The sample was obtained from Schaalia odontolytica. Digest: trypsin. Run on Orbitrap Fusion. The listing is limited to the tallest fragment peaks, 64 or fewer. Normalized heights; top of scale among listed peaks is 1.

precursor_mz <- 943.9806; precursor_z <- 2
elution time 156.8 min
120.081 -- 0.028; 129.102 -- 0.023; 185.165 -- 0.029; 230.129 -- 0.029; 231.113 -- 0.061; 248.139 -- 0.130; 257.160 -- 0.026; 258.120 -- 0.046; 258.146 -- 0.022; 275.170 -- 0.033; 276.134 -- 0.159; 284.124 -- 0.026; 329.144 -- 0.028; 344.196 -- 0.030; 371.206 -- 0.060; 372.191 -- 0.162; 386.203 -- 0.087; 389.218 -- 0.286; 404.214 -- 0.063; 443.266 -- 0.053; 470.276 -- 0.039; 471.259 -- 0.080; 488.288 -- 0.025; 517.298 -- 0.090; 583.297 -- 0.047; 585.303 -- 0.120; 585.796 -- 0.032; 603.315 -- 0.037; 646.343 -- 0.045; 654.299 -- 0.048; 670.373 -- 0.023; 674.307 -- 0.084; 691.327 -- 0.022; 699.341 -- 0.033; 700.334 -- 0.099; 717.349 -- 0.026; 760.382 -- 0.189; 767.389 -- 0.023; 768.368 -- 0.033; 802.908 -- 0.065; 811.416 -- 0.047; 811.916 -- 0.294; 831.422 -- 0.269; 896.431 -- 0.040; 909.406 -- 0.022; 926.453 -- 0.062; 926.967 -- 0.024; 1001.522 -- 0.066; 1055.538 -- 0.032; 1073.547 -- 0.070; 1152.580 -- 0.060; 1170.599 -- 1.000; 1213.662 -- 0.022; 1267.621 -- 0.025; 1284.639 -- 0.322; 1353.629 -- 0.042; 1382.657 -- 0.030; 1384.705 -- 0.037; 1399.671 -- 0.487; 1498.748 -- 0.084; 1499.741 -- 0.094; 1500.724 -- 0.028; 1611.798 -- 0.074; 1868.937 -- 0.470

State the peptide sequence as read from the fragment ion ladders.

A precursor at m/z 943.9806 with charge 2+ means a neutral mass of 1885.947 Da.

y ladder (C-terminus first), start = water + proton (19.018):
y2 275.170: +256.152 = maybe K + Q; order not shown
y3 404.214: +129.044 = E
y4 517.298: +113.084 = L/I
y5 646.343: +129.045 = E
y6 760.382: +114.039 = N
y7 831.422: +71.040 = A
y9 1073.547: +242.125 = maybe E + L/I, or K + N; order not shown
y10 1170.599: +97.052 = P
y11 1284.639: +114.040 = N
y12 1399.671: +115.032 = D
y13 1498.748: +99.077 = V
Intact peptide (MH+) less the final y ion: 388.21 = a gap, left open

b ladder, starting at 1.007 for a proton, read from the N-terminus:
b2 276.134: +275.127 = maybe F + Q, or K + M(+15.99); order not shown
b3 389.218: +113.084 = L/I
b4 488.288: +99.070 = V
b5 603.315: +115.027 = D
b6 717.349: +114.034 = N

Result: <gap 275.127>LVDNP<gap 242.125>ANELE<gap 256.152>, incomplete where a mass is shown. Each L may be isoleucine.

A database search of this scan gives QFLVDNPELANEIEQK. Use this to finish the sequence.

275.127 Da is QF, whose residues add up to 275.127.
242.125 Da is EL, whose residues add up to 242.127.
256.152 Da is QK, whose residues add up to 256.154.
Whole peptide: calculated 1885.942 Da, measured 1885.947.

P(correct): 0.99
Marked peaks: y10 1170.599 | y12 1399.671 | y11 1284.639 | b3 389.218 | y7 831.422 | y6 760.382 | b3-NH3 372.191 | b2 276.134 | a2 248.139 | b5-H2O 585.303 | y12²⁺ 700.334 | y13 13C 1499.741 | y4 517.298 | y3-H2O 386.203 | y13 1498.748 | b4-NH3 471.259 | y9 1073.547 | y3 404.214 | y10-H2O 1152.580 | b3-H2O 371.206 | b2-H2O 258.120 | y5 646.343 | b12-NH3 1353.629 | b4-H2O 470.276 | b5 603.315 | y2 275.170 | b6-H2O 699.341 | y9-H2O 1055.538 | y10²⁺ 585.796 | y12-NH3 1382.657 | int(VDN) 329.144 | imm F 120.081 | b6 717.349 | y2-H2O 257.160 | y11-NH3 1267.621 | b4 488.288 | y1-H2O 129.102 | y12-H2O²⁺ 691.327 | y2-NH3 258.146